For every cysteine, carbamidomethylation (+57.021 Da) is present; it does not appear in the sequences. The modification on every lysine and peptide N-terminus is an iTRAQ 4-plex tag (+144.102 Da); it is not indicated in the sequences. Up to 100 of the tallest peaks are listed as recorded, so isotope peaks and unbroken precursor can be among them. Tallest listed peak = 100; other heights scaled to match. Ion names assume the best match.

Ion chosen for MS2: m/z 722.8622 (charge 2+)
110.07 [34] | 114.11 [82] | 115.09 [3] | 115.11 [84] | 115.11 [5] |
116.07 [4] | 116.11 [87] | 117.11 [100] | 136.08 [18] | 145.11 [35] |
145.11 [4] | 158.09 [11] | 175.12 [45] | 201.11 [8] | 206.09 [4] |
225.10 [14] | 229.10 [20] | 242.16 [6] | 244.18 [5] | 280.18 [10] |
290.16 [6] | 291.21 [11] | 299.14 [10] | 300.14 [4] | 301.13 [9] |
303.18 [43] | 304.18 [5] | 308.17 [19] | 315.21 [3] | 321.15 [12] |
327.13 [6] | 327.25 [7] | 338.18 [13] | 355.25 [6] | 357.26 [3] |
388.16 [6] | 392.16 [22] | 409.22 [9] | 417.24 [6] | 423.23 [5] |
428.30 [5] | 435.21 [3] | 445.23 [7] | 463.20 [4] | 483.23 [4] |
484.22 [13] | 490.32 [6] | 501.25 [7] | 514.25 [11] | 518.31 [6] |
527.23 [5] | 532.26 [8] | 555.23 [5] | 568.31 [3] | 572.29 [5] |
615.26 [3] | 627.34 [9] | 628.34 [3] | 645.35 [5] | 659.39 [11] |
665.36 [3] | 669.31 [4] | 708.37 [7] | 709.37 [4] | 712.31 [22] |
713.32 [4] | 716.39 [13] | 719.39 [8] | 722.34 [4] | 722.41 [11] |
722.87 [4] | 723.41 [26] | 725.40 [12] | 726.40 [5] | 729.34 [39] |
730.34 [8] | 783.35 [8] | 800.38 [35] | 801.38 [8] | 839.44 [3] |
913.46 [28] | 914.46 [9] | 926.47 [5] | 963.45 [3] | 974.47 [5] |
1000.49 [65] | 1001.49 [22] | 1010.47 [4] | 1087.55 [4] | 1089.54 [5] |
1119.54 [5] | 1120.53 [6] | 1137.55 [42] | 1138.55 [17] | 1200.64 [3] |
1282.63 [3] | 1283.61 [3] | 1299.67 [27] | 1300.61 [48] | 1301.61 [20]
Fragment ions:
- y(1), 175.12
- y(2), 338.18
- y(3), 501.25
- y(5), 729.34
- y(6), 800.38
- y(7), 913.46
- y(8), 1000.49
- y(9), 1137.55
- b(1), 308.17
- b(2), 445.23
- b(3), 532.26
- b(4), 645.35
- b(5), 716.39
- y(1)-NH3, 158.09
- y(2)-NH3, 321.15
- y(3)-H2O, 483.23
- y(3)-NH3, 484.22
- y(4)-NH3, 615.26
- y(5)-NH3, 712.31
- y(6)-NH3, 783.35
- y(9)-H2O, 1119.54
- y(9)-NH3, 1120.53
- b(3)-H2O, 514.25
- b(4)-H2O, 627.34
- b(7)-H2O, 926.47
- b(8)-H2O, 1089.54
- a(1), 280.18
- a(2), 417.24
- internal-PM-CO, 201.11
- internal-HS, 225.10
- internal-PM, 229.10
- internal-YY-CO, 299.14
- internal-APM, 300.14
- internal-YY, 327.13
- internal-PMY, 392.16
- internal-HSLA, 409.22
- internal-APMY, 463.20
- internal-PMYY, 555.23
- immonium H, 110.07
- immonium Y, 136.08
- tag ion, 145.11
- reporter ion, 114.11
- reporter ion, 115.11
- reporter ion, 115.11
- reporter ion, 116.11
- reporter ion, 117.11
- b(4)-H2O isotope, 628.34
- y(5)-NH3 isotope, 713.32
- y(5) isotope, 730.34
- y(6) isotope, 801.38
- y(7) isotope, 914.46
- y(8) isotope, 1001.49
- y(9) isotope, 1138.55
Putative peptide: YHSLAPMYYR (prob. 99%)
Calculated monoisotopic mass: 1443.7091 Da; Explained intensity: 73%; Bond coverage: 8 of 9; Observed mass: 1443.710 Da; Order not fixed by the main ion series: P6-M7

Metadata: The analysed material came from Mus musculus. Sample details: material: sperm; itraq mix: Cmtm4 knockout and wild type. Proteolysis: trypsin. Acquisition instrument: Q Exactive.